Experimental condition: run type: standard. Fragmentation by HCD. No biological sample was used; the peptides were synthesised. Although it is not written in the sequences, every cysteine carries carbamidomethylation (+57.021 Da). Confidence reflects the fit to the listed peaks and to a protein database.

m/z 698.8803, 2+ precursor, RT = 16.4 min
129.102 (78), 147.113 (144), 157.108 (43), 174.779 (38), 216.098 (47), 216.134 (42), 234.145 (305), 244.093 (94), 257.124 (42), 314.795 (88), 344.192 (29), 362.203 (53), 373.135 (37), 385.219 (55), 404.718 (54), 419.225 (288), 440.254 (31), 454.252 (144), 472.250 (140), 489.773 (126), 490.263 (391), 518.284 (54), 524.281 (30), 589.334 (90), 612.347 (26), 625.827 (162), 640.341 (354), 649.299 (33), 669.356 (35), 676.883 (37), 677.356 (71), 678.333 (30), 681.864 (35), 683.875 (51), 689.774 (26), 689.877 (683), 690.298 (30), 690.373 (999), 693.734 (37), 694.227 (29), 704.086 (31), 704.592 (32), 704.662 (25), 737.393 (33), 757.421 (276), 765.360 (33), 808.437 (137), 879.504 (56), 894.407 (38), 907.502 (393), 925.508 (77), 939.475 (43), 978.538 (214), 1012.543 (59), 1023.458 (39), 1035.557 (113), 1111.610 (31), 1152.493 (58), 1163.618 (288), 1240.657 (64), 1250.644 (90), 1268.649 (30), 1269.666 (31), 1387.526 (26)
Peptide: REVSPAPAVAGQSK (confidence 0.99)
Modified residues: none; Molecular formula: C59H101N19O20; Mass error: -0.7 ppm; Explained intensity: 84%; Precursor neutral mass: 1395.746 Da; Order taken from the database: P5-A6
Ions assigned:
147.113 → y1 +K
234.145 → y2 +S
362.203 → y3 +Q
419.225 → y4 +G
490.263 → y5 +A
589.334 → y6 +V
757.421 → y8 +PA
925.508 → y10 +PA
1012.543 → y11 +S
1111.610 → y12 +V
1240.657 → y13 +E
385.219 → b3 +REV
472.250 → b4 +S
640.341 → b6 +PA
737.393 → b7 +P
808.437 → b8 +A
404.718 → b8++
907.502 → b9 +V
454.252 → b9++
978.538 → b10 +A
489.773 → b10++
1035.557 → b11 +G
518.284 → b11++
1163.618 → b12 +Q
1250.644 → b13 +S
625.827 → b13++
129.102 → y1-H2O
216.134 → y2-H2O
344.192 → y3-H2O
612.347 → a6
879.504 → a9
689.877 → prec-H2O++
690.373 → prec-NH3++
216.098 → int(QS)
257.124 → int(AGQ)
524.281 → int(PAVAGQ)